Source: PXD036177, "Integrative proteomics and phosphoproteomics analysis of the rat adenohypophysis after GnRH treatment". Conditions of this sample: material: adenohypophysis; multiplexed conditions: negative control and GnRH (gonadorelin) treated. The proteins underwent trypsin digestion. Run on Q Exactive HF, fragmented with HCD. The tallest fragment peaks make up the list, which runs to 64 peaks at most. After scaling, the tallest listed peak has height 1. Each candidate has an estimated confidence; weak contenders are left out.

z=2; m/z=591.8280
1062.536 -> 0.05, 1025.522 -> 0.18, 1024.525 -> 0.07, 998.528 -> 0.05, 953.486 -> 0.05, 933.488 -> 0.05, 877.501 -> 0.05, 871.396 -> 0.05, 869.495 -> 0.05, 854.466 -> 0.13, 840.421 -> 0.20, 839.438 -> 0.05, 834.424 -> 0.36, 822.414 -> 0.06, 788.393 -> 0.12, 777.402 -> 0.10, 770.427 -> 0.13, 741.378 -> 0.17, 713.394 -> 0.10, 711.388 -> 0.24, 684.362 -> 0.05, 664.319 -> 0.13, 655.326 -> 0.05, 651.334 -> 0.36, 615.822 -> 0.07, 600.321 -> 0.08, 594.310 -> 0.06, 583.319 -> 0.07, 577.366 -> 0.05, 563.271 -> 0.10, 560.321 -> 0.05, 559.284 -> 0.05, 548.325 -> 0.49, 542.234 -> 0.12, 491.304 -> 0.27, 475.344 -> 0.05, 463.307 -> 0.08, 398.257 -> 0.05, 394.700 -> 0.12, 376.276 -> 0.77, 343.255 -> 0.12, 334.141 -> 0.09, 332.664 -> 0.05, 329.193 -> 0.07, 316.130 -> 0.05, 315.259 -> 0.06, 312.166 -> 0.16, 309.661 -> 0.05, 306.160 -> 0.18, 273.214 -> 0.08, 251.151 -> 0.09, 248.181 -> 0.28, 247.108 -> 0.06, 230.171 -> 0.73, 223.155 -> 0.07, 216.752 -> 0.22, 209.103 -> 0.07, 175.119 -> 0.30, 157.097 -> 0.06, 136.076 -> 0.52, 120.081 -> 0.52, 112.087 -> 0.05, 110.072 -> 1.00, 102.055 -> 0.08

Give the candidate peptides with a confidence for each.
- (+229.16)-NSYFLPGR (0.99)

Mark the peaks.
175.12 -> y1; 329.19 -> y3; 839.44 -> y7; 594.31 -> b3; 741.38 -> b4; 854.47 -> b5; 312.17 -> y3-NH3; 822.41 -> y7-NH3; 583.32 -> p-NH3^2; 112.09 -> Imm-R-NH3; 120.08 -> Imm-F; 136.08 -> Imm-Y; 230.17 -> whole tag
Probable second peptide in the scan: (+229.16)-AM(+15.99)DTLGVEYGDK(+229.16) (3+, m/z 591.65): 376.28 -> y1; 491.30 -> y2; 548.33 -> y3; 563.27 -> b3; 664.32 -> b4; 711.39 -> y4; 777.40 -> b5; 834.42 -> b6; 933.49 -> b7; 1062.54 -> b8